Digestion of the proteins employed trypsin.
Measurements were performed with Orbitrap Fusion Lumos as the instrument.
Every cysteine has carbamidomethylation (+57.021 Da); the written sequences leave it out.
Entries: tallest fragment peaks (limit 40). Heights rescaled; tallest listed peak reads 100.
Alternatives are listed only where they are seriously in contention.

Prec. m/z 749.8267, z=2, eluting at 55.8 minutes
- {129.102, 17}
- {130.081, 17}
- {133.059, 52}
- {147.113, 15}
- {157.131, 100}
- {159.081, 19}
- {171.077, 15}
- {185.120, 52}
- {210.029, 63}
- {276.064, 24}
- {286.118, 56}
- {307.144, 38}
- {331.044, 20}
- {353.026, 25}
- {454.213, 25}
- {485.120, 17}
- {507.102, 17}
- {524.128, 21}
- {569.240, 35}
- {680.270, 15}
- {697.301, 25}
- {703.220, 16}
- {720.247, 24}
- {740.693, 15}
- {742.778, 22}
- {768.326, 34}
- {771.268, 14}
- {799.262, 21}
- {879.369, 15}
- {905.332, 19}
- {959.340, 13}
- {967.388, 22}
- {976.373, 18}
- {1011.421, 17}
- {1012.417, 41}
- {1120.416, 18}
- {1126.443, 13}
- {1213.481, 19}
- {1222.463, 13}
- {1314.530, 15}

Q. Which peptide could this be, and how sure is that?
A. AITSDDQAQDFCK
Posterior probability: 0.99
Not ruled out: none found

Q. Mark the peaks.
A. y1-H2O+ (129.102), y1+ (147.113), y2+ (307.144), y3+ (454.213), y4+ (569.240), y5-NH3+ (680.270), y5+ (697.301), y7-NH3+ (879.369), y8+ (1011.421), y9+ (1126.443), y10+ (1213.481), y11+ (1314.530)

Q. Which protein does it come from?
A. Uncharacterized protein (CKM354_000434500, A0A9P3FBE7, Cercospora kikuchii), residues 77 to 89.

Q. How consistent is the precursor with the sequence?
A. The calculated m/z comes out at 749.8276, for an error of -1.2 ppm.

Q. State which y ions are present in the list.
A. y1, y2, y3, y4, y5, y8, y9, y10 and y11.